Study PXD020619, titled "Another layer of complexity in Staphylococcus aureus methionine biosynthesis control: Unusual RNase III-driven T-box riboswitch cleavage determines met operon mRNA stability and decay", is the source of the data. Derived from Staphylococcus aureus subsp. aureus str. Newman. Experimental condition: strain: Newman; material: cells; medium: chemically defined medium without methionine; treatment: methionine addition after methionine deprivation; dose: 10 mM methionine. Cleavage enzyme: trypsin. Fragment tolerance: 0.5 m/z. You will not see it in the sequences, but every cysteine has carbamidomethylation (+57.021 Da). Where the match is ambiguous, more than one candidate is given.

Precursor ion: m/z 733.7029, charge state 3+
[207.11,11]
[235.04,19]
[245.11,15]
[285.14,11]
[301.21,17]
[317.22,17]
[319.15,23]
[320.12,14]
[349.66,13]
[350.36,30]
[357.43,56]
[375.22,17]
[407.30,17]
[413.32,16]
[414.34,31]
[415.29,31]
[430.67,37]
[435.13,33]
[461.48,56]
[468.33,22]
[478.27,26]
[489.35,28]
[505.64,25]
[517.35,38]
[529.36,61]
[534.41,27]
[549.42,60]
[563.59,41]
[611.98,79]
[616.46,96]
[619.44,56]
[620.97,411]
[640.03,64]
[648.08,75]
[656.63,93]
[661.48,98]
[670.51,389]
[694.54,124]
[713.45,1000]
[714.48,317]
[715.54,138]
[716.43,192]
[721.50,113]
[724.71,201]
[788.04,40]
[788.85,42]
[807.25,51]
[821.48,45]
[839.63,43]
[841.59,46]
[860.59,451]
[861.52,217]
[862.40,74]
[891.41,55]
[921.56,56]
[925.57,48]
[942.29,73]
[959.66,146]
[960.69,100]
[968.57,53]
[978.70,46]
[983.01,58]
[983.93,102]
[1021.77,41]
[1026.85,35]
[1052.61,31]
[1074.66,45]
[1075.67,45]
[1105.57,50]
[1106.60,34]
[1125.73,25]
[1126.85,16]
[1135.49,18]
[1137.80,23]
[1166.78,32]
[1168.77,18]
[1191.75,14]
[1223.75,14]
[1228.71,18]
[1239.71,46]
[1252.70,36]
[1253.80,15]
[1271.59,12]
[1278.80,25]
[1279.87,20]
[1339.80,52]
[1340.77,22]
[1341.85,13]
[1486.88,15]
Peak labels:
* 517.35 = y5
* 616.46 = y6
* 713.45 = y7
* 357.43 = y7++
* 860.59 = y8
* 959.66 = y9
* 1074.66 = y10
* 1278.80 = y12
* 640.03 = y12++
* 925.57 = y17++
* 983.01 = y18++
* 350.36 = b3
* 478.27 = b4
* 549.42 = b5
* 921.56 = b8
* 1125.73 = b10
* 563.59 = b10++
* 620.97 = b11++
* 1339.80 = b12
* 670.51 = b12++
* 661.48 = b12-H2O++
* 968.57 = b18-H2O++
* 714.48 = y7 isotope
* 960.69 = y9 isotope
* 1126.85 = b10 isotope
* 1279.87 = y12 isotope
* 1340.77 = b12 isotope
Potential peptides: {"SFDKAKEDGFDVFPVAEAVK": 0.99}
Molecular formula: C101H151N23O32
Calculated mass: 2198.0895 Da
Bond coverage: 11 of 19
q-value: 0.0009
From protein: Ketol-acid reductoisomerase (NADP(+)) (ilvC, A6QIQ2)
Taxon: Staphylococcus aureus